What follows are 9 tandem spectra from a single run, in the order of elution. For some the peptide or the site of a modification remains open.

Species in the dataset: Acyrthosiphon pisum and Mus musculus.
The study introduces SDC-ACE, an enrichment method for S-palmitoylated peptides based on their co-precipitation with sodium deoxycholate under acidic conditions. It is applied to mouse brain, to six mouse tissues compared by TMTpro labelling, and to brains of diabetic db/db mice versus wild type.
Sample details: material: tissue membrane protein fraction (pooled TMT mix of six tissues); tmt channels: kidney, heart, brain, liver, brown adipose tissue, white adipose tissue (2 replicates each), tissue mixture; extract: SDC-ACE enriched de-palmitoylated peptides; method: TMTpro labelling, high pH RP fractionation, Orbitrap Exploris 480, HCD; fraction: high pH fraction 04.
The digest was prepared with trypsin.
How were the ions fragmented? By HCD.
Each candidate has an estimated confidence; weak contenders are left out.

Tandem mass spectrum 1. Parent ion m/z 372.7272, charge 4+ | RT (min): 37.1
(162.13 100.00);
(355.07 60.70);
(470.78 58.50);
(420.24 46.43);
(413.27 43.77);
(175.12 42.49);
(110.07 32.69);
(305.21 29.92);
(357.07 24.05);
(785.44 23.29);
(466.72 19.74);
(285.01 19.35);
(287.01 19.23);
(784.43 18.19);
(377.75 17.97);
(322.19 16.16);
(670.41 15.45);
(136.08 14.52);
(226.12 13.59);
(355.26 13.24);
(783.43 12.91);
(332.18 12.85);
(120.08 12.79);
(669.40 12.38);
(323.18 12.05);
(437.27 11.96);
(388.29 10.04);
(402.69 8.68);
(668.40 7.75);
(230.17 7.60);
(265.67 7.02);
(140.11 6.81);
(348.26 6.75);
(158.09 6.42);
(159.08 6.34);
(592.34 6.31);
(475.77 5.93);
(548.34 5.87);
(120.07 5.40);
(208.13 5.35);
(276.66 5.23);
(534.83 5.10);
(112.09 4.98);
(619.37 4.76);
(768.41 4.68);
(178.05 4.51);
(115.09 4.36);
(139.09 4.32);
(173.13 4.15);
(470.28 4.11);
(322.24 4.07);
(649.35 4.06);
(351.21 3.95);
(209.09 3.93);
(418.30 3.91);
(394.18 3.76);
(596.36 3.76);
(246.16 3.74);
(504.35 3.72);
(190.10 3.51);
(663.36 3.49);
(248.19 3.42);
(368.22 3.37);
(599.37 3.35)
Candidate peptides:
- DK(tmtpro)DAK(tmtpro)FR (prob. 0.99)
Calculated monoisotopic mass: 1486.8753 Da
Intensity explained: 31%
Peak labels: 112.09 = imm(R-NH3), 120.08 = imm(F), 158.09 = y1-NH3, 175.12 = y1, 265.67 = b2-H2O++, 305.21 = cleaved tag, 322.19 = y2, 323.18 = b3-H2O++, 332.18 = b3++, 368.22 = p-H2O++++, 377.75 = y3++, 413.27 = y4++, 470.78 = y5++, 548.34 = b2, 619.37 = internal-K(tmtpro)DA, 663.36 = b3

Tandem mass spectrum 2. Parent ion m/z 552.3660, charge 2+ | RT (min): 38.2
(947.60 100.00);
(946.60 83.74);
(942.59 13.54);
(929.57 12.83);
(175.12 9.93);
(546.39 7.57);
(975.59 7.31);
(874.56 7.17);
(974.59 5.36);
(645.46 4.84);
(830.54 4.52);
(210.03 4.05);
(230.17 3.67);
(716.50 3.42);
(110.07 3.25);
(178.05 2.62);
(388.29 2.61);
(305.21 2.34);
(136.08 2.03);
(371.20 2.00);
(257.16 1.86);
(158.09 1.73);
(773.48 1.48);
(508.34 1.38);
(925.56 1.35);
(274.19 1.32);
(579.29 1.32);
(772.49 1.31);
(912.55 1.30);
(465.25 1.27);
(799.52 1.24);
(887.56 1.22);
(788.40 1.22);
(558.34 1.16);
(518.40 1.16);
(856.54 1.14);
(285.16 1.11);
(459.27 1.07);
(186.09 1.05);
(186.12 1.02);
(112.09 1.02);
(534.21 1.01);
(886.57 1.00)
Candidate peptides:
- K(tmtpro)LVANVR (prob. 0.70)
- (tmtpro)-KLVANVR (prob. 0.05)
- another sequence or form (prob. 0.25)
Peak labels, assuming the first: 112.09 = imm(R-NH3), 158.09 = y1-NH3, 175.12 = y1, 257.16 = y2-NH3, 274.19 = y2, 305.21 = cleaved tag, 371.20 = y3-NH3, 459.27 = y4, 518.40 = a2, 546.39 = b2, 558.34 = y5, 645.46 = b3, 716.50 = b4, 830.54 = b5

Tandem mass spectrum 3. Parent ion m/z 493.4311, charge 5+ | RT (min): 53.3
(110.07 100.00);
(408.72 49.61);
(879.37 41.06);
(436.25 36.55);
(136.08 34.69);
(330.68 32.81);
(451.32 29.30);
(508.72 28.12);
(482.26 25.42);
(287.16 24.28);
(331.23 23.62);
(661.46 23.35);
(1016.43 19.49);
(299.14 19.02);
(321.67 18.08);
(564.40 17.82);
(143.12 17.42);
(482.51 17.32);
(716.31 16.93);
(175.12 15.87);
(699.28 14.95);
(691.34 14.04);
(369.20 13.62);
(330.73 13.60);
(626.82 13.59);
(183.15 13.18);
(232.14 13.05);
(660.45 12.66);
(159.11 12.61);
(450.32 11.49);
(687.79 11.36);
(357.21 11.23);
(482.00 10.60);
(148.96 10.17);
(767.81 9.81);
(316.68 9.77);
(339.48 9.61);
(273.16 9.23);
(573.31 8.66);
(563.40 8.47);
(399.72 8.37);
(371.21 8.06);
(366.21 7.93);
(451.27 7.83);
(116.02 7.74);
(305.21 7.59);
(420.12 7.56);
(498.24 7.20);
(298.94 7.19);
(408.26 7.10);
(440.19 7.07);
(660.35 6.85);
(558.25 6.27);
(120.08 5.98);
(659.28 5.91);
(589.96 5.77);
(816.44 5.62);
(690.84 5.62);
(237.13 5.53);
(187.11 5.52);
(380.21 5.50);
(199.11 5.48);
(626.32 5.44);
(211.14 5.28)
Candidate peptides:
- (tmtpro)-MHSVGIC(cam)GSDVHYW(diox)EHGR (prob. 0.90)
Calculated monoisotopic mass: 2462.1180 Da
Intensity explained: 62%
Peak labels: 110.07 = imm(H), 136.08 = imm(Y), 159.11 = internal-SV-CO, 175.12 = y1, 187.11 = internal-SV, 232.14 = y2, 237.13 = internal-VH, 287.16 = b2++, 305.21 = cleaved tag, 321.67 = b3-H2O++, 330.68 = b3++, 339.48 = y7+++, 369.20 = y3, 371.21 = b4-H2O++, 380.21 = b4++, 399.72 = b5-H2O++, 408.26 = a1, 408.72 = b5++, 420.12 = internal-C(cam)GSD, 436.25 = b1, 440.19 = y6++, 498.24 = y4, 508.72 = y7++, 558.25 = y8++, 573.31 = b2, 659.28 = y10++, 660.35 = b3, 687.79 = y11++, 699.28 = y5-NH3, 716.31 = y5, 767.81 = y12++, 816.44 = b5, 879.37 = y6, 1016.43 = y7

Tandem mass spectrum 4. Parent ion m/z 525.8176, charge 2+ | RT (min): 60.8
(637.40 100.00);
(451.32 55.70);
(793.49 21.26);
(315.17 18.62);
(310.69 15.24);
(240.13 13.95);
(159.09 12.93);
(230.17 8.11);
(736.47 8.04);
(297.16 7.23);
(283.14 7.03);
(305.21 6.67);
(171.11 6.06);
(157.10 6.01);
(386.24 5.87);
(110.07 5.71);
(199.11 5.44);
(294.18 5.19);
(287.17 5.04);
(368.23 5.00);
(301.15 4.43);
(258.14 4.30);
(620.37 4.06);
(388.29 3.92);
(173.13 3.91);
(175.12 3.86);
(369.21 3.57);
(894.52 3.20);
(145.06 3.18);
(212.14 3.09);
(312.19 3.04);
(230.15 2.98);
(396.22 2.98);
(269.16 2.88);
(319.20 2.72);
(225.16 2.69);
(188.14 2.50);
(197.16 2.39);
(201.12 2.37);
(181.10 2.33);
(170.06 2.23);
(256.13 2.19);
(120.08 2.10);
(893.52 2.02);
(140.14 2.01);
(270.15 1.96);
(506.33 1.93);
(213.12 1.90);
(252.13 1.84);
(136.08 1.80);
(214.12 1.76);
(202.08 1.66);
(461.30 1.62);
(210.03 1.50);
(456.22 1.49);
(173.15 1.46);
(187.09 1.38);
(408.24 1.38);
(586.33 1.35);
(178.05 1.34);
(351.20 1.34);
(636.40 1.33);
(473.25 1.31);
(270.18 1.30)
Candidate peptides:
- GSIGVWK(tmtpro) (prob. 0.95)
Calculated monoisotopic mass: 1049.6194 Da
Intensity explained: 68%
Peak labels: 145.06 = b2, 157.10 = internal-GV, 159.09 = imm(W), 171.11 = internal-IG, 173.13 = internal-SI-CO, 201.12 = internal-SI, 230.15 = a3, 240.13 = b3-H2O, 258.14 = b3, 270.18 = internal-IGV, 287.17 = a4, 297.16 = b4-H2O, 305.21 = cleaved tag, 315.17 = b4, 396.22 = b5-H2O, 451.32 = y1, 620.37 = y2-NH3, 637.40 = y2, 736.47 = y3, 793.49 = y4

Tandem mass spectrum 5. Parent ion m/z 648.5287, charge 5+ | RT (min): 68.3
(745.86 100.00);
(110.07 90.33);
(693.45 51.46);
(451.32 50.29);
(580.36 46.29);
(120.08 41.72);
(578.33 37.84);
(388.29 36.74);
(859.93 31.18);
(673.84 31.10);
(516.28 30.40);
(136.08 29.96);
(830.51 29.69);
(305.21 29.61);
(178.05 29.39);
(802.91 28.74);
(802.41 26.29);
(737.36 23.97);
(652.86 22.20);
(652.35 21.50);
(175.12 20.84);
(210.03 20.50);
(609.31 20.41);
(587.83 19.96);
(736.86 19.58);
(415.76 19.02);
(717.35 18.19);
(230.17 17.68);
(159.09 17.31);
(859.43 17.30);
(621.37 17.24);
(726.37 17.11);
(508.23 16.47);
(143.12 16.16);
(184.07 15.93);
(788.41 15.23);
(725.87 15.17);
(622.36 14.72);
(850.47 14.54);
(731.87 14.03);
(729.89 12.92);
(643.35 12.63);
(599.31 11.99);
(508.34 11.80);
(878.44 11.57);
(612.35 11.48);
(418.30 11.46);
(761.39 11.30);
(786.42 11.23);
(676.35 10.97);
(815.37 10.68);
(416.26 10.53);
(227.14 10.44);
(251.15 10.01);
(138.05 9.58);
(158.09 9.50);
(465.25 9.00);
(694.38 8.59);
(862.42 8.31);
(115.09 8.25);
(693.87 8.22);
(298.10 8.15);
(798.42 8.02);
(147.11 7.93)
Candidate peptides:
- K(tmtpro)PDRDDWESGLNAM(ox)EC(cam)ALHLEK(tmtpro) (prob. 0.75)
- (tmtpro)-KPDRDDWESGLNAM(ox)EC(cam)ALHLEK(tmtpro) (prob. 0.20)
Peak labels, assuming the first: 110.07 = imm(H), 159.09 = imm(W), 251.15 = internal-LH, 305.21 = cleaved tag, 415.76 = y4++, 451.32 = y1, 516.28 = b6++, 580.36 = y2, 587.83 = y7++, 609.31 = b7++, 643.35 = y8-H2O++, 652.35 = y8++, 652.86 = y8++ isotope, 673.84 = b8++, 693.45 = y3, 693.87 = y9-CH4SO++, 694.38 = y9-CH4SO++ isotope, 717.35 = b9++, 725.87 = y9++, 726.37 = y9++ isotope, 736.86 = b10-H2O++, 737.36 = b10-H2O++ isotope, 745.86 = b10++, 761.39 = y10++, 802.41 = b11++, 802.91 = b11++ isotope, 830.51 = y4, 859.43 = b12++, 859.93 = b12++ isotope

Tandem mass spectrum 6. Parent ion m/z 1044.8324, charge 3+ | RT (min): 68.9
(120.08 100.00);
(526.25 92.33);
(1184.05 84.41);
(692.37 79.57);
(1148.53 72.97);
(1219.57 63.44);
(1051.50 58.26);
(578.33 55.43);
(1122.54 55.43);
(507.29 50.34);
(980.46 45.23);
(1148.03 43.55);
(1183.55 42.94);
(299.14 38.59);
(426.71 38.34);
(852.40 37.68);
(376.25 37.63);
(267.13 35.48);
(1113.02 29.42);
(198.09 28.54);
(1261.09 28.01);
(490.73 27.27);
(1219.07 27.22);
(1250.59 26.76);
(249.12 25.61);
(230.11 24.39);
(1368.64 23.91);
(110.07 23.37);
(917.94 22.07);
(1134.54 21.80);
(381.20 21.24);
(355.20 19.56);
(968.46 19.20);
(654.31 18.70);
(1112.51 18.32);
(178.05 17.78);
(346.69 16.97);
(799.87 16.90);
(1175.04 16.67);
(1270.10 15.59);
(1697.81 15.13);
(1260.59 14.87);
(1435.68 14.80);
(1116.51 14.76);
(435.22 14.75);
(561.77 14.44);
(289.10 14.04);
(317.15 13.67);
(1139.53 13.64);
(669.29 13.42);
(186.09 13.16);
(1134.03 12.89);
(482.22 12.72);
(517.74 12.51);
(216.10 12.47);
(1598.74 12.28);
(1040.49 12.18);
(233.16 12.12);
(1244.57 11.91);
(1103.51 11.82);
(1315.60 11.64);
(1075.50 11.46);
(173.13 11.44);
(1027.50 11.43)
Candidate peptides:
- (tmtpro)-AMANC(cam)QAAQGQYVHTGSSGAAATQSLFT (prob. 0.99)
Calculated monoisotopic mass: 3131.4725 Da
Intensity explained: 74%
Peak labels: 110.07 = imm(H), 120.08 = imm(F), 186.09 = internal-AN, 198.09 = internal-QS-H2O, 216.10 = internal-QS, 230.11 = internal-TQ, 249.12 = y2-H2O, 267.13 = y2, 289.10 = internal-C(cam)Q, 299.14 = internal-TQS-H2O, 317.15 = internal-TQS, 376.25 = b1, 507.29 = b2, 578.33 = b3, 692.37 = b4, 852.40 = b5, 917.94 = b14++, 968.46 = b15++, 980.46 = b6, 1040.49 = b17++, 1051.50 = b7, 1103.51 = b19-H2O++, 1112.51 = b19++, 1113.02 = b19++ isotope, 1122.54 = b8, 1139.53 = b20-NH3++, 1148.03 = b20++, 1148.53 = b20++ isotope, 1175.04 = b21-NH3++, 1183.55 = b21++, 1184.05 = b21++ isotope, 1219.07 = b22++, 1219.57 = b22++ isotope, 1250.59 = b9, 1260.59 = b23-H2O++, 1261.09 = b23-NH3++, 1368.64 = b25-NH3++, 1435.68 = b11, 1598.74 = b12, 1697.81 = b13

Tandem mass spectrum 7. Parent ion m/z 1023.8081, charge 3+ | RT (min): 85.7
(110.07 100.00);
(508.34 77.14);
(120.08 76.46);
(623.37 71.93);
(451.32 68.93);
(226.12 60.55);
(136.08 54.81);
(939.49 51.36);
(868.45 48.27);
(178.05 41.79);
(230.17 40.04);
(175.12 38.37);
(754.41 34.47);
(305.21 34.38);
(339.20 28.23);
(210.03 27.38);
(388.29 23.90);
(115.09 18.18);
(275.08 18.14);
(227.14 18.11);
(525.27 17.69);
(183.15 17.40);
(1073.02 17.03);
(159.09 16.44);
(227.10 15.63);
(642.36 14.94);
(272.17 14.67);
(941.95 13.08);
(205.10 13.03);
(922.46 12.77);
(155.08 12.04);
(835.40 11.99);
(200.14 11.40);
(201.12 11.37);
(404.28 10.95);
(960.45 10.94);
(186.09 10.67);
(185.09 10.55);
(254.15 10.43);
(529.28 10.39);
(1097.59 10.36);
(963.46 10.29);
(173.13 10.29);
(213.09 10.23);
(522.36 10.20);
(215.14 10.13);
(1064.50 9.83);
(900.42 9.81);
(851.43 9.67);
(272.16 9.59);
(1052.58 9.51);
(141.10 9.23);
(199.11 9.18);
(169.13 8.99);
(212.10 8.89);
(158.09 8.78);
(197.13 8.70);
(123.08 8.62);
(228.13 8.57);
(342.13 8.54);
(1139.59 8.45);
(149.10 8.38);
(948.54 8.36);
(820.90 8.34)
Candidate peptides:
- FGVPQIGEFYGATEC(cam)NC(cam)SIANMDGK(tmtpro) (prob. 0.90)
Calculated monoisotopic mass: 3068.4003 Da
Intensity explained: 46%
Peak labels: 120.08 = imm(F), 136.08 = imm(Y), 205.10 = b2, 254.15 = internal-GVP, 272.16 = internal-SIA, 305.21 = cleaved tag, 339.20 = internal-PQI, 451.32 = y1, 508.34 = y2, 525.27 = internal-PQIGE, 529.28 = b5, 623.37 = y3, 642.36 = b6, 754.41 = y4, 851.43 = y5-NH3, 868.45 = y5, 922.46 = y6-NH3, 939.49 = y6, 1052.58 = y7

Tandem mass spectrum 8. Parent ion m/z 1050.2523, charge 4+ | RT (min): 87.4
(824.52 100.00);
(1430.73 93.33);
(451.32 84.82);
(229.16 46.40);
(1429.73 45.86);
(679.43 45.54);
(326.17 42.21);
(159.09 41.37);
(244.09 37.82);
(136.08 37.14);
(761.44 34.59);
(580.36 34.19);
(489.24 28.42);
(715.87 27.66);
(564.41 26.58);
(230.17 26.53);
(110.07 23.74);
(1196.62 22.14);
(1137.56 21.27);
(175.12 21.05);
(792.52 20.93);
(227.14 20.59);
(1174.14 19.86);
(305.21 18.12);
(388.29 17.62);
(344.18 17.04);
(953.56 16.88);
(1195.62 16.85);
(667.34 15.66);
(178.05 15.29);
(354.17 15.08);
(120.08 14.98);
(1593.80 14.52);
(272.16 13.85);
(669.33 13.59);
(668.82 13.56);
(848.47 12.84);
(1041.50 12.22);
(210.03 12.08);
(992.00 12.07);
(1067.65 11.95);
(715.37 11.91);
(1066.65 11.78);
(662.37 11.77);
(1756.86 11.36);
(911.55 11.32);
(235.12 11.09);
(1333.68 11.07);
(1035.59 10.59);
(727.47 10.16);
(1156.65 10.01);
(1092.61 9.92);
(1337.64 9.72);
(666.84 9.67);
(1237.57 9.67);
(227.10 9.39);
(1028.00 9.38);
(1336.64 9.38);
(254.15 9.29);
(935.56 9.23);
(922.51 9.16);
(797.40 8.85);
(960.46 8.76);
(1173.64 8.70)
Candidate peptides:
- (tmtpro)-IDEVSC(cam)DNVSISWN(deam)PPEYDGGC(cam)QISNYIVEK(tmtpro) isolated at M+1 (prob. 0.55)
- (tmtpro)-IDEVSC(cam)DNVSISWNPPEYDGGC(cam)Q(deam)ISNYIVEK(tmtpro) isolated at M+1 (prob. 0.25)
- (tmtpro)-IDEVSC(cam)DNVSISWNPPEYDGGC(cam)QISNYIVEK(tmtpro) isolated at M+2 (prob. 0.05)
- another sequence or form (prob. 0.15)
Peak labels, assuming the first: 136.08 = imm(Y), 159.09 = imm(W), 305.21 = cleaved tag, 451.32 = y1, 580.36 = y2, 662.37 = b3, 679.43 = y3, 761.44 = b4, 792.52 = y4, 848.47 = b5, 1156.65 = y7, 1237.57 = b8, 1336.64 = b9, 1337.64 = b9 isotope

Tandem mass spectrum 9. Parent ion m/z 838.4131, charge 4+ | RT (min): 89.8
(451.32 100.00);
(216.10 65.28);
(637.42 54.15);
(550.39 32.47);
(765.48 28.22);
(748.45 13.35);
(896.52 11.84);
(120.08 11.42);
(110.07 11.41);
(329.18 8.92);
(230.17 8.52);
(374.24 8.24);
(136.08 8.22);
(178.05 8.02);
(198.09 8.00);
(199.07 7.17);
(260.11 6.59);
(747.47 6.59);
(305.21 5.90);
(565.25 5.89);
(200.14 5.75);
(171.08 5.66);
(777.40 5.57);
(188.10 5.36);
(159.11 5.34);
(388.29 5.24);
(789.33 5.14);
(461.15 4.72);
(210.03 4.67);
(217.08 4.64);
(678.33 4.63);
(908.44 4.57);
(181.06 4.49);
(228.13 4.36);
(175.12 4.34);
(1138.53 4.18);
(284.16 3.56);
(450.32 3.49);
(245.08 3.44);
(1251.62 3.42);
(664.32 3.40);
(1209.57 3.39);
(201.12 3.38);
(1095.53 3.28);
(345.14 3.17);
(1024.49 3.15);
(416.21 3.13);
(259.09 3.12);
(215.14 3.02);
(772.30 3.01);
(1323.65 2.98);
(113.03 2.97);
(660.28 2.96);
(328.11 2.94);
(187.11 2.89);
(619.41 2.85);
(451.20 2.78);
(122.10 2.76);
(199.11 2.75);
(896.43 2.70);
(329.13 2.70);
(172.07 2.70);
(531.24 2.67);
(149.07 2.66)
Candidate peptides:
- TNISDEESEQATEMLVHNAQNLMQSVK(tmtpro) (prob. 0.90)
Calculated monoisotopic mass: 3349.6091 Da
Intensity explained: 76%
Peak labels: 110.07 = imm(H), 159.11 = internal-SV-CO, 187.11 = internal-SV, 188.10 = a2, 198.09 = b2-H2O, 199.07 = b2-NH3, 200.14 = internal-NI-CO, 201.12 = internal-IS, 216.10 = b2, 217.08 = internal-ES, 228.13 = internal-NI, 245.08 = internal-DE, 259.09 = internal-EE, 260.11 = internal-MQ, 305.21 = cleaved tag, 329.18 = b3, 345.14 = internal-SEQ, 374.24 = y4-H2O++, 416.21 = b4, 451.20 = internal-HNAQ, 451.32 = y1, 461.15 = internal-SDEE, 531.24 = b5, 550.39 = y2, 619.41 = y3-H2O, 637.42 = y3, 660.28 = b6, 747.47 = y4-H2O, 748.45 = y4-NH3, 765.48 = y4, 772.30 = b7-NH3, 789.33 = b7, 896.52 = y5